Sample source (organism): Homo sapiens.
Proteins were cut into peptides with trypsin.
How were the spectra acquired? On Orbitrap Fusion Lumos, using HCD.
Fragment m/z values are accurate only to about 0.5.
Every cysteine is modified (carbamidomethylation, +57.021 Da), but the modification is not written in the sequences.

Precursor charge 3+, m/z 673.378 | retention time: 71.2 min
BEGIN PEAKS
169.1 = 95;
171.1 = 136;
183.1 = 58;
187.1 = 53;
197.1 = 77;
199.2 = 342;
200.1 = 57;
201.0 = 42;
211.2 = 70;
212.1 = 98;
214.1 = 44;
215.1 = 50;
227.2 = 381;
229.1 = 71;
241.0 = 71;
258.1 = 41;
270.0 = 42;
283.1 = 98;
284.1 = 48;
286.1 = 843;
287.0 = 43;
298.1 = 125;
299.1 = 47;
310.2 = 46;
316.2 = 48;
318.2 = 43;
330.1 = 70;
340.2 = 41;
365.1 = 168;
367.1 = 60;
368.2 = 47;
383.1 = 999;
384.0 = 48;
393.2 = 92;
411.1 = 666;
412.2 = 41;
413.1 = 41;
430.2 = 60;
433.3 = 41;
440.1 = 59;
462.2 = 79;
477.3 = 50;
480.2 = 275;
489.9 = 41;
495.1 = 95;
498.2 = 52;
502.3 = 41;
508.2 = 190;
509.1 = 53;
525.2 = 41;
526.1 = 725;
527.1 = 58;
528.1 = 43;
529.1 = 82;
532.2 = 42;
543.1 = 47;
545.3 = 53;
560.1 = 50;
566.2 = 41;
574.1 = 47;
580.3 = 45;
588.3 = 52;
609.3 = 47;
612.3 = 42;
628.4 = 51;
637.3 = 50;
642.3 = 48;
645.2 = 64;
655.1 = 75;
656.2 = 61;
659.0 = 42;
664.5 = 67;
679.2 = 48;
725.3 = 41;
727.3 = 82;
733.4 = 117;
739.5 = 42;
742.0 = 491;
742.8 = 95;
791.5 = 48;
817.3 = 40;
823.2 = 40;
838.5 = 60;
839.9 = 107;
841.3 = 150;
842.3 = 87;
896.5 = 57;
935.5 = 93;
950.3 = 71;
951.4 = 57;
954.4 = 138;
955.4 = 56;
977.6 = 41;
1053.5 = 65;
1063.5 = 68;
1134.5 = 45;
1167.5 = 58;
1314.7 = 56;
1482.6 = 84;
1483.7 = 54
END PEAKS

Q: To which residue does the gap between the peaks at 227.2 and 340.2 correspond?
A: Gap: 113.0 | Match: leucine or isoleucine (L/I) | Residue mass: 113.1

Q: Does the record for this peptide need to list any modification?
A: No, none to report.

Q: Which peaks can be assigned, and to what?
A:
318.2 y3
526.1 y5
727.3 y8
841.3 y9
954.4 y10
1053.5 y11
1167.5 y12
1314.7 y13
1482.6 y15
742.0 y15(2+)
495.1 y15(3+)
791.5 y16(2+)
839.9 y17(2+)
896.5 y18(2+)
227.2 b2
340.2 b3
508.2 y5-18
199.2 a2
733.4 y15-17(2+) or y15-18(2+)
509.1 y5-18 13C
527.1 y5 13C
842.3 y9 13C
955.4 y10 13C
1483.7 y15 13C

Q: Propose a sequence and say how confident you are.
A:
1) LILPVPAFNVINGGSHAGNK (confidence 0.99)

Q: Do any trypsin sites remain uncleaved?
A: It has none.

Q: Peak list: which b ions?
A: b2 and b3.

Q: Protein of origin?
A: Gamma-enolase (ENO2, P09104), residues 143 to 162; the same sequence is also encoded elsewhere (other genes: 1).

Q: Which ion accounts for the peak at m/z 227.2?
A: That peak, m/z 227.2, is b2: the first 2 residues (LI), charge 1+.